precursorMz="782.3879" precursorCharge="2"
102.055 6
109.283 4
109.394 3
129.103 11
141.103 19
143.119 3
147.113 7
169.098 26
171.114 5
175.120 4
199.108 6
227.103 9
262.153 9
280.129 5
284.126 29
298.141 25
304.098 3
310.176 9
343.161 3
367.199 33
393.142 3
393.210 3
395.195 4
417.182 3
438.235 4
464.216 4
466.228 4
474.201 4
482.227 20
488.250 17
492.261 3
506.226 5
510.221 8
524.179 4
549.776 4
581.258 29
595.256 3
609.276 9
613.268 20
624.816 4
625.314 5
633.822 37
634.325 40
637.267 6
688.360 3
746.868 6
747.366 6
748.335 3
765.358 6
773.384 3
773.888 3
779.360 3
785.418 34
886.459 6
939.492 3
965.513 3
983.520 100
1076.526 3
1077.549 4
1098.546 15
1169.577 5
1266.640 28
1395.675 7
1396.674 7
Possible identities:
- APEPADPTPSLPESR (confidence 99%)
Modified residues: none
Monoisotopic mass: 1562.7577 Da
Precursor mass error: +2.3 ppm
Protein match: Peptidoglycan-binding protein (C3Y92_06160, A0A4P6HJ27)
Protein positions: 294-308
Order not fixed by the main ion series: S10-L11, P12-E13
Fragment annotation:
175.120	y1
262.153	y2
488.250	y4
688.360	y6
785.418	y7
393.210	y7(2+)
886.459	y8
983.520	y9
492.261	y9(2+)
1098.546	y10
549.776	y10(2+)
1169.577	y11
1266.640	y12
633.822	y12(2+)
1395.675	y13
746.868	y14(2+)
169.098	b2
298.141	b3
395.195	b4
466.228	b5
581.258	b6
779.360	b8
1076.526	b11
965.513	y9-18
624.816	y12-18(2+)
625.314	y12-17(2+)
280.129	b3-18
141.103	a2
367.199	a4
438.235	a5
773.384	prec-18(2+)
773.888	prec-17(2+)
171.114	int PT-28
199.108	int PT
227.103	int PE
284.126	int PAD
482.227	int PADPT
510.221	int PEPAD
102.055	immonium E
634.325	y12(2+) isotope
747.366	y14(2+) isotope
1396.674	y13 isotope

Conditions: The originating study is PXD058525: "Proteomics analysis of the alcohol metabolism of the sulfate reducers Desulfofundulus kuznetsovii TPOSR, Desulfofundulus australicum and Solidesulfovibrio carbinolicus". Sample conditions: material: cells; genotype: wild type; treatment: electron donor: methanol; dose: 20 mM; medium: sulfate basal medium with cobalt and vitamin B12; time: mid-exponential phase. The protease here was trypsin. Fragmentation: HCD; instrument: Orbitrap Exploris 480.